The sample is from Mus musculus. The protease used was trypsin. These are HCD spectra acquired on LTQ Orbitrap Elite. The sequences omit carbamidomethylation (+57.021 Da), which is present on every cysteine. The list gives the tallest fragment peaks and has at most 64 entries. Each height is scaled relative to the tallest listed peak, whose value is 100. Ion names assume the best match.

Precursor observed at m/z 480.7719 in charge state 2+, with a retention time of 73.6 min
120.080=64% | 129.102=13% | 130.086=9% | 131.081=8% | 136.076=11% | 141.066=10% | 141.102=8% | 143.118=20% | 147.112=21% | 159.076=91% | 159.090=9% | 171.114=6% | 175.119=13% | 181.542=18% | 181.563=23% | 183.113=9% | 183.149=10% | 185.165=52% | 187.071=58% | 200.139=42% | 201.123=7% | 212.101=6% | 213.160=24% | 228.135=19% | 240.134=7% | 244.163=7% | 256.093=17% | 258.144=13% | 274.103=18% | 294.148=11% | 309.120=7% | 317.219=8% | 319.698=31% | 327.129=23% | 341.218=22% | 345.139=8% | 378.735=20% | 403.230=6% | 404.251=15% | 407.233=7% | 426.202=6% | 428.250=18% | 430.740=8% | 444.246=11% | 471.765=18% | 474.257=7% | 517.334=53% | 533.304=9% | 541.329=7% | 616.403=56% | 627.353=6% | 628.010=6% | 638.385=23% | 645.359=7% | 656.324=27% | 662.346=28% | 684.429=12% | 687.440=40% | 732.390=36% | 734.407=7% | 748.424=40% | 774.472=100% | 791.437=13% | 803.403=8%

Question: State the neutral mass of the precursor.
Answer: 959.529 Da, from (m/z − 1.00728) × 2.

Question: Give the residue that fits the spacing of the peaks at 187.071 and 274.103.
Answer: Difference 87.032, in line with serine (S) (residue mass 87.032).

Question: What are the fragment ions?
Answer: 147.112 (y1 +K), 317.219 (y3 +GI), 404.251 (y4 +S), 517.334 (y5 +L), 616.403 (y6 +V), 687.440 (y7 +A), 774.472 (y8 +S), 187.071 (b2 +DA), 274.103 (b3 +S), 345.139 (b4 +A), 129.102 (y1-H2O), 130.086 (y1-NH3), 378.735 (y8-H2O++), 256.093 (b3-H2O), 327.129 (b4-H2O), 426.202 (b5-H2O), 159.076 (a2), 471.765 (precursor-H2O++), 143.118 (int. AV-CO), 171.114 (int. AV), 183.113 (int. LS-H2O), 185.165 (int. VL-CO), 201.123 (int. LS), 213.160 (int. VL), 240.134 (int. SAV-H2O), 258.144 (int. SAV)

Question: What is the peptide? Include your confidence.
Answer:
1) DASAVLSGIK	0.99